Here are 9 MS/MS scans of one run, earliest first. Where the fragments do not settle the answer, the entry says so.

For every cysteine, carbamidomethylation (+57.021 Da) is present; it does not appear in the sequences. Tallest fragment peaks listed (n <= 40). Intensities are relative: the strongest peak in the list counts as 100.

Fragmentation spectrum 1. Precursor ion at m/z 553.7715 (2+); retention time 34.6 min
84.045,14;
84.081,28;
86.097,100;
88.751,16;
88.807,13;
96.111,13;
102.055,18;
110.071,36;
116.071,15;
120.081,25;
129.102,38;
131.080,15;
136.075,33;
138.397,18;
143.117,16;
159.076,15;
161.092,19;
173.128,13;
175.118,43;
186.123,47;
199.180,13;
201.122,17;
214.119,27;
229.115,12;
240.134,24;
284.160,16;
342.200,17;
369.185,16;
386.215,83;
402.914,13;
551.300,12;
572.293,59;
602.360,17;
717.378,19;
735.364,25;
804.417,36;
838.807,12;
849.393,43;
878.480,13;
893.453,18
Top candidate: GTVNYWPNR 0.99
Calculated monoisotopic mass: 1105.5305 Da; Mass error: -1.8 ppm; Intensity explained: 35%; Protein match: Catalase (ASPBRDRAFT_130627, A0A1L9UD77); Residues: 420-428; Residues whose order the peaks leave open: G1-T2, P7-N8
Annotation: 175.118 = y1 | 386.215 = y3 | 572.293 = y4 | 735.364 = y5 | 849.393 = y6 | 159.076 = b2 | 369.185 = y3-17 | 240.134 = b3-18 | 131.080 = a2 | 136.075 = immonium Y

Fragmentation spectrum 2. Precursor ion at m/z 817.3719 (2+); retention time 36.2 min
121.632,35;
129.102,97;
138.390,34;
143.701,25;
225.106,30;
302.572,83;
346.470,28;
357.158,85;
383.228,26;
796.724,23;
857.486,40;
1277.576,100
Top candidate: CPVPGCFNHYNLR 0.60
Annotation: 1277.576 = y10 | 357.158 = b3

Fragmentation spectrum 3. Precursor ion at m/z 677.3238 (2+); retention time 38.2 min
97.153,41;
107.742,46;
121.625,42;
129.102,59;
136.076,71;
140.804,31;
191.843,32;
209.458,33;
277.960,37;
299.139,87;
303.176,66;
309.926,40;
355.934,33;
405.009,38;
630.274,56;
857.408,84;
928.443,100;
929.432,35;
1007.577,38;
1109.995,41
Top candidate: YYVAGGLPDDQR 0.90
Calculated monoisotopic mass: 1352.6361 Da; Mass error: -2.2 ppm; Intensity explained: 46%; Protein match: RNB domain-containing protein (ASPBRDRAFT_53918, A0A1L9UQA1); Residues: 1039-1050; Residues whose order the peaks leave open: Y1-V3, G5-L7, P8-D10, Q11-R12
Annotation: 303.176 = y2 | 630.274 = y5 | 857.408 = y8 | 928.443 = y9 | 299.139 = a2 | 136.076 = immonium Y

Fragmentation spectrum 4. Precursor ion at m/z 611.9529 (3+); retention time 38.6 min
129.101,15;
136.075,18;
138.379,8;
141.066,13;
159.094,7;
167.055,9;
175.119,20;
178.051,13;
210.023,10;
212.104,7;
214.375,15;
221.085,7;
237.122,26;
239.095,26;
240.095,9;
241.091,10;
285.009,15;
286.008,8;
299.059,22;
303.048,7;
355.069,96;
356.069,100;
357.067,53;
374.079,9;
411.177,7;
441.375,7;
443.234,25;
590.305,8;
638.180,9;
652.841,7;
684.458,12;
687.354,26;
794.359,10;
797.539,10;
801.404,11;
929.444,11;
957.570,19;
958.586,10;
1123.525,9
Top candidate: GTAGYNFGHQNPFGGPGR 0.90
Calculated monoisotopic mass: 1832.8343 Da; Mass error: +1.4 ppm; Intensity explained: 22%; Protein match: Surfeit locus protein 4 (ASPBRDRAFT_121572, A0A1L9UQF8); Residues: 6-23; Residues whose order the peaks leave open: G1-F7, G8-H9, G14-G17
Annotation: 175.119 = y1 | 443.234 = y5 | 590.305 = y6 | 687.354 = y7 | 801.404 = y8 | 929.444 = y9 | 1123.525 = y11 | 794.359 = y15-17(2+) | 141.066 = b2-18 | 212.104 = b3-18 | 136.075 = immonium Y

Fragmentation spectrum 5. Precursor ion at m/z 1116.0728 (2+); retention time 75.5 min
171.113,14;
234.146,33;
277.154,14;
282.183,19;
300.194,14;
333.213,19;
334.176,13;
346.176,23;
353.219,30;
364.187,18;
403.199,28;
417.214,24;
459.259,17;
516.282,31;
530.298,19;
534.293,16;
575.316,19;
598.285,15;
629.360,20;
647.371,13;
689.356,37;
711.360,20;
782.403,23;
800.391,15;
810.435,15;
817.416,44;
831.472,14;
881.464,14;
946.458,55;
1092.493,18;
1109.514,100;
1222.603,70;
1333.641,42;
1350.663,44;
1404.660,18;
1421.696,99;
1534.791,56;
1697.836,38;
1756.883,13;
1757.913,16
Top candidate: VAYSLYLAQLYEQNNQVSK 0.99
Calculated monoisotopic mass: 2230.1270 Da; Mass error: +1.8 ppm; Intensity explained: 79%; Protein match: Nephrocystin 3-like N-terminal domain-containing protein (ASPBRDRAFT_162737, A0A1L9U5M6); Residues: 918-936; Residues whose order the peaks leave open: V1-A2, S4-L5, N15-Q16, S18-K19
Annotation: 234.146 = y2 | 333.213 = y3 | 575.316 = y5 | 689.356 = y6 | 817.416 = y7 | 946.458 = y8 | 1109.514 = y9 | 1222.603 = y10 | 1350.663 = y11 | 1421.696 = y12 | 711.360 = y12(2+) | 1534.791 = y13 | 1697.836 = y14 | 171.113 = b2 | 334.176 = b3 | 534.293 = b5 | 810.435 = b7 | 881.464 = b8 | 800.391 = y7-17 | 1092.493 = y9-17 | 1333.641 = y11-17 | 1404.660 = y12-17 | 403.199 = b4-18 | 516.282 = b5-18 | 277.154 = int LY | 346.176 = int YSL-18 | 364.187 = int YSL

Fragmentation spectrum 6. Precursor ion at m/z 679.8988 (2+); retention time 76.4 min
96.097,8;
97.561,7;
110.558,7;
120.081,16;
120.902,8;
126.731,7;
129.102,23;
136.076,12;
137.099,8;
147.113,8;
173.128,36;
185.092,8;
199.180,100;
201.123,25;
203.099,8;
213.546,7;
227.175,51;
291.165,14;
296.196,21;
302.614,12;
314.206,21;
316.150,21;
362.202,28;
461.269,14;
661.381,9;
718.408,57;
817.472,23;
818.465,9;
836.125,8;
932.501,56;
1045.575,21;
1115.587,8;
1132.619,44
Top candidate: LLSLDVGSLVAGSK 0.99
Calculated monoisotopic mass: 1357.7817 Da; Mass error: +1.0 ppm; Intensity explained: 82%; Protein match: Clp R domain-containing protein (ASPBRDRAFT_442369, A0A1L9URA5); Residues: 258-271; Residues whose order the peaks leave open: S8-L9, G12-S13
Annotation: 147.113 = y1 | 291.165 = y3 | 362.202 = y4 | 461.269 = y5 | 661.381 = y7 | 718.408 = y8 | 817.472 = y9 | 932.501 = y10 | 1045.575 = y11 | 1132.619 = y12 | 227.175 = b2 | 314.206 = b3 | 129.102 = y1-18 | 1115.587 = y12-17 | 296.196 = b3-18 | 199.180 = a2 | 173.128 = int LS-28 | 201.123 = int LS | 316.150 = int SLD

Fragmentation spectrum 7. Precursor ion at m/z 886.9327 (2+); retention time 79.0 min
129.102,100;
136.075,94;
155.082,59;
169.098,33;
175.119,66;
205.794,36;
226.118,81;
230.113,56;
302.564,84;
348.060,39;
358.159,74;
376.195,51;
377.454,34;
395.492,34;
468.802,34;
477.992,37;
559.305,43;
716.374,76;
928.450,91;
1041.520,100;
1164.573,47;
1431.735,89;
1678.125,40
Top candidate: LEDMDKLYELFSNR 0.90
Calculated monoisotopic mass: 1771.8451 Da; Mass error: +3.2 ppm; Intensity explained: 34%; Protein match: Alcohol dehydrogenase-like N-terminal domain-containing protein (ASPBRDRAFT_45633, A0A1L9UCB3); Residues: 407-420; Residues whose order the peaks leave open: L1-D3, M4-K6, Y8-F11, S12-N13
Annotation: 175.119 = y1 | 376.195 = y3 | 928.450 = y7 | 1041.520 = y8 | 358.159 = b3 | 136.075 = immonium Y

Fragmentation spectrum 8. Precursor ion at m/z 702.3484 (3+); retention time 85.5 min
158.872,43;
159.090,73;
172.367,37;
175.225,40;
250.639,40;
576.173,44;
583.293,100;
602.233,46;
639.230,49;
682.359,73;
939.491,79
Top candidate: FLGENPQPDPAAWVFGFGR 0.60
Annotation: 583.293 = y5 | 682.359 = y6 | 939.491 = y8 | 159.090 = immonium W

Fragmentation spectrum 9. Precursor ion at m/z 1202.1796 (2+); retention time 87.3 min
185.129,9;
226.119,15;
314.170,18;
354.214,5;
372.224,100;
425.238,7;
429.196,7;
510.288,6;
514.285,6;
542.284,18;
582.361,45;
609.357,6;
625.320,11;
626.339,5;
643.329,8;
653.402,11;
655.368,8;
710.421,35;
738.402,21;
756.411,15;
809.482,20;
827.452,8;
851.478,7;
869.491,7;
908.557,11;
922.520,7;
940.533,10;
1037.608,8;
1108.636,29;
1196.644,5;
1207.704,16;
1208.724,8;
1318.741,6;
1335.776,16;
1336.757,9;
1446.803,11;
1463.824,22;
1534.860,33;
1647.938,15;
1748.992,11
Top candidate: LAEIDLTLAQQVAEVVGAPIPQK 0.99
Calculated monoisotopic mass: 2402.3421 Da; Mass error: +1.1 ppm; Intensity explained: 89%; Protein match: Catalase (ASPBRDRAFT_130627, A0A1L9UD77); Residues: 510-532; Residues whose order the peaks leave open: L1-A2, I4-D5, P19-I20, P21-K23
Annotation: 372.224 = y3 | 582.361 = y5 | 653.402 = y6 | 710.421 = y7 | 809.482 = y8 | 908.557 = y9 | 1037.608 = y10 | 1108.636 = y11 | 1207.704 = y12 | 1335.776 = y13 | 1463.824 = y14 | 1534.860 = y15 | 1647.938 = y16 | 1748.992 = y17 | 185.129 = b2 | 314.170 = b3 | 542.284 = b5 | 655.368 = b6 | 756.411 = b7 | 869.491 = b8 | 940.533 = b9 | 1196.644 = b11 | 354.214 = y3-18 | 1318.741 = y13-17 | 1446.803 = y14-17 | 738.402 = b7-18 | 851.478 = b8-18 | 922.520 = b9-18 | 514.285 = a5 | 226.119 = int PQ | 429.196 = int AEID

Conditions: The sample material stems from Aspergillus brasiliensis CBS 101740. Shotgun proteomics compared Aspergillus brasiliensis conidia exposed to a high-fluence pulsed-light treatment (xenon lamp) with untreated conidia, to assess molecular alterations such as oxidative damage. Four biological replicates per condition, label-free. Recorded for this sample: strain: CBS 101740; material: conidia; treatment: untreated control; dose: 0 J/cm2. Proteolysis was carried out with trypsin. Mass spectrometer used: Q Exactive HF.